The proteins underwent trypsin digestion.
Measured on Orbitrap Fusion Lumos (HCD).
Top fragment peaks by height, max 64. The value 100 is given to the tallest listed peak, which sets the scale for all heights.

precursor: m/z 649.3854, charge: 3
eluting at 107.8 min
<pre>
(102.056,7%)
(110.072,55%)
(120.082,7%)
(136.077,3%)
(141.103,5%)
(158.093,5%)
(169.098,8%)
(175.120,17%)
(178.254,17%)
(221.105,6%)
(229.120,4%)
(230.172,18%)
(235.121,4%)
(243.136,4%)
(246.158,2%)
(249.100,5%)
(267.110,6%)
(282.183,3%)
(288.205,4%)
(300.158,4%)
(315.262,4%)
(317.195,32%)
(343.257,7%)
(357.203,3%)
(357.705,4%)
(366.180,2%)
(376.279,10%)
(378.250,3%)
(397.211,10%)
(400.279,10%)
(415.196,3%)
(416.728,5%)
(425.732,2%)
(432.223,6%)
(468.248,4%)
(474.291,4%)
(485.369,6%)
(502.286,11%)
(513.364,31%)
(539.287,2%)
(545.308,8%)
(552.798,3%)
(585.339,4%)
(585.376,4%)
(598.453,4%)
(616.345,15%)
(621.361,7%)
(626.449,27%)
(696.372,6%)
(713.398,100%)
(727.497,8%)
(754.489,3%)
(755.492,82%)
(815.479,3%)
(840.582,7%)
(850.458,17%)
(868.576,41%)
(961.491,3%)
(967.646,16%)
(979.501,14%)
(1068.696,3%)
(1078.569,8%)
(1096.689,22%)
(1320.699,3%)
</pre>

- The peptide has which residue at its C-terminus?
  Arginine (R).

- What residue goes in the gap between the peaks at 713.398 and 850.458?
  The step is 137.060; histidine (H) has residue mass 137.059 and matches it.

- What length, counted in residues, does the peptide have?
  The peptide has 16 residues.

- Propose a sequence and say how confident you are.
  (+229.16)-IGIIQ(+0.98)IVEHPALDAAR - 99%

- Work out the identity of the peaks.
  E immonium (102.056) | H immonium (110.072) | int PA-CO (141.103) | y1-NH3 (158.093) | int PA (169.098) | y1 (175.120) | int VE (229.120) | tag ion (230.172) | int HP (235.121) | int IQ(+0.98) (243.136) | y2 (246.158) | int EH-H2O (249.100) | int EH (267.110) | int PAL (282.183) | int ALD (300.158) | a1 (315.262) | y3 (317.195) | b1 (343.257) | y7(2+) (357.203) | int VEH (366.180) | int PALD (397.211) | b2 (400.279) | y4-NH3 (415.196) | y8-H2O(2+) (416.728) | y8(2+) (425.732) | y4 (432.223) | int PALDA (468.248) | a3 (485.369) | b3 (513.364) | int PALDAA (539.287) | y5 (545.308) | a4 (598.453) | y6 (616.345) | b4 (626.449) | y7-NH3 (696.372) | y7 (713.398) | a5 (727.497) | b5 (755.492) | b13(2+) (815.479) | a6 (840.582) | y8 (850.458) | b6 (868.576) | y9-H2O (961.491) | b7 (967.646) | y9 (979.501) | a8 (1068.696) | y10 (1078.569) | b8 (1096.689) | y12 (1320.699)

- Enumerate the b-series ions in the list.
  b1, b2, b3, b4, b5, b6, b7, b8 and b13.

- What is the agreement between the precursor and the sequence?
  Theoretical m/z = 649.3806, thus error = +7.4 ppm.